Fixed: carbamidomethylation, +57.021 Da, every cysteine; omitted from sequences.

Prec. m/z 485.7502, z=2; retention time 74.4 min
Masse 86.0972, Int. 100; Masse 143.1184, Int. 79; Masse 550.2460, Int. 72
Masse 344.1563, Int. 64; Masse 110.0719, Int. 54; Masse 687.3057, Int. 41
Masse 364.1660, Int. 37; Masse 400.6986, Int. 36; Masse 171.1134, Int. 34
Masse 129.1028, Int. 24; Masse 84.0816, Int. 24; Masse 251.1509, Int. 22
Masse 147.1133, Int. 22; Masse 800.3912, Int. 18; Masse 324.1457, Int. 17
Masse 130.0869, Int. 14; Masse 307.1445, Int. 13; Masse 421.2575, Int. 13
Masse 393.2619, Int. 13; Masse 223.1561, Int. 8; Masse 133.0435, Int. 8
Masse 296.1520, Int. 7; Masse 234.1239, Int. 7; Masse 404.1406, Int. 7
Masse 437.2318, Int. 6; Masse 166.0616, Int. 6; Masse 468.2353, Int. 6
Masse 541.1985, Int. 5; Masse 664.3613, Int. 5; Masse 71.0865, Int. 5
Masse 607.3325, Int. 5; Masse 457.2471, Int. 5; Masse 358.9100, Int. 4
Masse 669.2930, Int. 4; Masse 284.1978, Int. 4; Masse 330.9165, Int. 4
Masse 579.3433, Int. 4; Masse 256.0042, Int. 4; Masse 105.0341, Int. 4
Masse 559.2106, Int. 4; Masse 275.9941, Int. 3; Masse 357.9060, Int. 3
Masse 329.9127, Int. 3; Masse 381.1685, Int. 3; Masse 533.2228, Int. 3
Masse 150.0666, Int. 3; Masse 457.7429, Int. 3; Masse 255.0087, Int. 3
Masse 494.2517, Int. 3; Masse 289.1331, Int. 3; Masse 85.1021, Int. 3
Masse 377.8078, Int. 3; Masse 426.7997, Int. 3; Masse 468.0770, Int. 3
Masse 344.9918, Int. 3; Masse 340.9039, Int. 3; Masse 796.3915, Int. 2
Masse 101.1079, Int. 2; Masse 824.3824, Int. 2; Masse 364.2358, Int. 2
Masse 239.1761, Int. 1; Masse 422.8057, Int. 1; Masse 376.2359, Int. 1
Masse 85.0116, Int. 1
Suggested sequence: GLLHWGCK (99%)
Modified residues: only the fixed ones
Theoretical neutral mass: 969.4855 Da
Mass error: +0.4 ppm
Peak assignments:
84.0816  Imm-K-NH3
86.0972  Imm-L/I
101.1079  Imm-K
110.0719  Imm-H
129.1028  y1-H2O
130.0869  y1-NH3
133.0435  Imm-C(cam)
143.1184  a2
147.1133  y1
171.1134  b2
223.1561  internal-LH-CO
251.1509  internal-LH
284.1978  b3
289.1331  y2-H2O
296.1520  internal-HW-CO
307.1445  y2
324.1457  internal-HW
344.1563  y5 2+
364.1660  y3
364.2358  internal-LLH
381.1685  internal-HWG
393.2619  a4
400.6986  y6 2+
404.1406  internal-WGC
421.2575  b4
437.2318  internal-LHW
494.2517  internal-LHWG
533.2228  y4-NH3
541.1985  internal-HWGC
550.2460  y4
579.3433  a5
607.3325  b5
664.3613  b6
687.3057  y5
796.3915  a7
800.3912  y6
824.3824  b7

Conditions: Species in the dataset: Leishmania tarentolae and Trypanosoma cruzi strain CL Brener. Peptides were generated by digestion with trypsin. Source instrument: Q Exactive.